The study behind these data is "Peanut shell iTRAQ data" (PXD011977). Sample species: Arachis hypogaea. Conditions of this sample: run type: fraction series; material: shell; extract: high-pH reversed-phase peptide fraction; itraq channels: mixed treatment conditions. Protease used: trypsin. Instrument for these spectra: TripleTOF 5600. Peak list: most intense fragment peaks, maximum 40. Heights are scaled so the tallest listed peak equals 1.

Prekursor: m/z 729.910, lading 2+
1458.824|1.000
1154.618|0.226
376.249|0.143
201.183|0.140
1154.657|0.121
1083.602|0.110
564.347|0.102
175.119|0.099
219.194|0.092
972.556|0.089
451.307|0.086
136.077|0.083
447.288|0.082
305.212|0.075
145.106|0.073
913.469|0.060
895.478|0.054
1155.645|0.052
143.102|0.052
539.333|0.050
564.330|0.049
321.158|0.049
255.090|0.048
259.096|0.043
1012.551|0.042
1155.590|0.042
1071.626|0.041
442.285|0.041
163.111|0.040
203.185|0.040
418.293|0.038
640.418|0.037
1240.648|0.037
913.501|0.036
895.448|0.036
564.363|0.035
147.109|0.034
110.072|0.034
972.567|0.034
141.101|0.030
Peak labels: 175.119 -> y1 | 564.347 -> y4 | 913.469 -> y7 | 1012.551 -> y8 | 1083.602 -> y9 | 376.249 -> b1 | 447.288 -> b2 | 895.478 -> b6 | 321.158 -> y2-NH3 | 1458.824 -> precursor | 136.077 -> imm. Y | 305.212 -> whole tag
Peptide matches:
1. [+304.2054]-AAVSFDILYR [90%]
PTMs: an iTRAQ 8-plex tag on the N-terminus | Calculated monoisotopic mass: 1457.8185 Da | Bonds covered: 5 of 9 | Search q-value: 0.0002 | Precursor neutral mass: 1457.805 Da | Order not fixed by the main ion series: S4-D6, I7-Y9